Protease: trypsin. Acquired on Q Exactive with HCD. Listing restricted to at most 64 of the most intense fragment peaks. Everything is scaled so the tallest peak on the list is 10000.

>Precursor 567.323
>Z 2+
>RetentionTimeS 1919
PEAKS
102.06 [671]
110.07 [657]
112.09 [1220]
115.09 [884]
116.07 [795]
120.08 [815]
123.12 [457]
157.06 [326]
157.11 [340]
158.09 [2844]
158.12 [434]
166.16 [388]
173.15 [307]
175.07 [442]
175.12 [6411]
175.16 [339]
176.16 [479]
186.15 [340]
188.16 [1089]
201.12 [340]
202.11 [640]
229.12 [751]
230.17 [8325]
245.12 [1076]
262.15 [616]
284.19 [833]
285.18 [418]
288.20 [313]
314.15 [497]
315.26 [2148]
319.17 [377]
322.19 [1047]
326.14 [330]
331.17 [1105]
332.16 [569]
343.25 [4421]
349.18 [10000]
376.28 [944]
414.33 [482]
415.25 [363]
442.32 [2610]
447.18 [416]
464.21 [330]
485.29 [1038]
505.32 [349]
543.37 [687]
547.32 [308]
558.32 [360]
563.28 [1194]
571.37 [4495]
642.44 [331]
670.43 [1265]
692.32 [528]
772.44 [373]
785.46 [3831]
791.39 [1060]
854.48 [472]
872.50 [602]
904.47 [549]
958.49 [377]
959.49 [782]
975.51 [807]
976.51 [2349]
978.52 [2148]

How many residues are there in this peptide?
It contains 8 residues.

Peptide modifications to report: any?
Yes, the peptide is modified: a TMT 6/10/11-plex tag on the N-terminus.

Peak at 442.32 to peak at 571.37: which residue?
Between the peaks lies a gap of 129.05, matching glutamate (E), for which the residue mass is 129.04.

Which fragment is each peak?
102.06 = Imm-E | 112.09 = Imm-R-NH3 | 157.06 = internal-SS-H2O | 157.11 = y1-H2O | 158.09 = y1-NH3 | 175.07 = internal-SS | 175.12 = y1 | 201.12 = internal-VE-CO | 229.12 = internal-VE | 230.17 = cleaved tag | 245.12 = y2-NH3 | 262.15 = y2 | 315.26 = a1 | 331.17 = y3-H2O | 332.16 = y3-NH3 | 343.25 = b1 | 349.18 = y3 | 414.33 = a2 | 442.32 = b2 | 447.18 = y4-NH3 | 464.21 = y4 | 543.37 = a3 | 558.32 = prec-H2O++ | 563.28 = y5 | 571.37 = b3 | 642.44 = a4 | 670.43 = b4 | 692.32 = y6 | 785.46 = b5 | 791.39 = y7 | 854.48 = b6-H2O | 872.50 = b6

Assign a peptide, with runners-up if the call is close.
  (tmt)-LVEVDSSR: 0.99

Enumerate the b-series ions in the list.
b1, b2, b3, b4, b5 and b6.